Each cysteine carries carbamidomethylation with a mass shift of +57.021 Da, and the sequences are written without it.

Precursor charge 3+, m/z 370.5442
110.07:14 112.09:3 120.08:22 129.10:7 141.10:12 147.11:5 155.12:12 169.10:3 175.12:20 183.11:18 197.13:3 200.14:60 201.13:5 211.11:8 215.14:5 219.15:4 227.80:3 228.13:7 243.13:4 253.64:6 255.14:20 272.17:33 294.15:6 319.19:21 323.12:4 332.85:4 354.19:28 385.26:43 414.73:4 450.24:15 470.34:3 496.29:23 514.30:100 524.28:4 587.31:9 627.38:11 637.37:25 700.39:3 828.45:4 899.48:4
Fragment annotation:
- 175.12: y_1
- 450.24: y_3
- 587.31: y_4
- 294.15: y_4 2+
- 700.39: y_5
- 828.45: y_7
- 414.73: y_7 2+
- 899.48: y_8
- 332.85: y_9 3+
- 110.07: H immonium
- 112.09: R-NH3 immonium
- 120.08: F immonium
Candidate: LPAGAIHFQR
Confidence: confident, 99%
Theoretical neutral mass: 1108.6142 Da | Share of listed intensity explained: 19% | Backbone bonds with an ion: 7 of 9 | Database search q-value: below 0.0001 | Protein: Protein OS-9 (Os9, Q8K2C7) | Protein's organism: Mus musculus

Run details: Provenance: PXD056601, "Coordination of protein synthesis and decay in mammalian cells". The sample under study is from Mus musculus. The proteins had been digested by trypsin. Mass spectrometer: Orbitrap Exploris 480. Fragmentation method: HCD.